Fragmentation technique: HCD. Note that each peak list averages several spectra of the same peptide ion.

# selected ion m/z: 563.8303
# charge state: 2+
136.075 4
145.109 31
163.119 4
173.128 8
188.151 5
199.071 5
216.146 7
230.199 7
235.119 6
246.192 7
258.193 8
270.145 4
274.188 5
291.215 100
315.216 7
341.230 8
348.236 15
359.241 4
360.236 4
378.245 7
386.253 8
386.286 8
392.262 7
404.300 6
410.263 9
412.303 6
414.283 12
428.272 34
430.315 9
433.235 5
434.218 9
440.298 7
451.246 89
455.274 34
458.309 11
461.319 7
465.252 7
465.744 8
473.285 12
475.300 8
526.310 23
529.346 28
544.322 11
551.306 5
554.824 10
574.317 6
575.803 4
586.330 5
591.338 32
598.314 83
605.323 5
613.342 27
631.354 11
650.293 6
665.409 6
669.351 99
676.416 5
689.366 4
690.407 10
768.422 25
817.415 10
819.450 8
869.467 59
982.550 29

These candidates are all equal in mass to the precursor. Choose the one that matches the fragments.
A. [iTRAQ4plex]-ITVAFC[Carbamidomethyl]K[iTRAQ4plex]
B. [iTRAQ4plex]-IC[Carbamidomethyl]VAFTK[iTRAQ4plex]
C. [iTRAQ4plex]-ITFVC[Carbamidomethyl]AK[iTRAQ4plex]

Option: A; peptide: [iTRAQ4plex]-ITVAFC[Carbamidomethyl]K[iTRAQ4plex]. Match counts for b and y ions: 11 for A, 4 for B and 5 for C.

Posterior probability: 0.99
Assigned peaks: 145.109 cleaved tag, 230.199 a1, 258.193 b1, 274.188 y1-NH3, 291.215 y1, 341.230 b2-H2O, 359.241 b2, 430.315 a3, 433.235 y2-H2O, 434.218 y2-NH3, 440.298 b3-H2O, 451.246 y2, 458.309 b3, 529.346 b4, 554.824 prec-H2O²⁺, 598.314 y3, 669.351 y4, 676.416 b5, 768.422 y5, 869.467 y6